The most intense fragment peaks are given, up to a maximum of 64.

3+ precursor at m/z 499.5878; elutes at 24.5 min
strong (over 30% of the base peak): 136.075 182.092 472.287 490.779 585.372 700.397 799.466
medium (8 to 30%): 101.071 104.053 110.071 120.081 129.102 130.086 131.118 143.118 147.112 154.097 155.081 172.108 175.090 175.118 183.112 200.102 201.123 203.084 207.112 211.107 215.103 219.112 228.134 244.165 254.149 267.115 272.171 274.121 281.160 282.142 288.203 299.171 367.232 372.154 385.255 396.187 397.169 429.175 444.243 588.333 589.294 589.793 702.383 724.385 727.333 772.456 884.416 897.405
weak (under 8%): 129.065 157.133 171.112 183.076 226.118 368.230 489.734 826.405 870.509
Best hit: MAVQQLVDEHQAK (confidence 90%)
Modified residues: none
Calculated mass: 1495.7453 Da
Error: -2.5 ppm
Share of listed intensity explained: 15%
Bonds covered: 4 of 12
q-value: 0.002
What each peak is:
101.071	Q immonium
104.053	M immonium
110.071	H immonium
129.102	y1-H2O+
130.086	y1-NH3+
147.112	y1+
175.090	a2+
201.123	y2-NH3+
203.084	b2+
589.294	y10-H2O++
589.793	y10-NH3++
727.333	y6+
826.405	y7+
Likely interfering peptide: QAVDISPLR/2 at m/z 499.79, with y1+ 175.118, b2+ 200.102, y2+ 288.203, b3+ 299.171, y3+ 385.255, y4+ 472.287, y5+ 585.372, y6+ 700.397, y7+ 799.466, y8+ 870.509

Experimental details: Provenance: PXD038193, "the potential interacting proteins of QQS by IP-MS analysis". Sample source (organism): Arabidopsis thaliana. Sample conditions: material: anthers; time: flower stage 12-15; genotype: QQS overexpression (35S:QQS-Flag); extract: anti-FLAG immunoprecipitation. Enzyme used for proteolysis: trypsin. Spectra were recorded on LTQ using HCD fragmentation.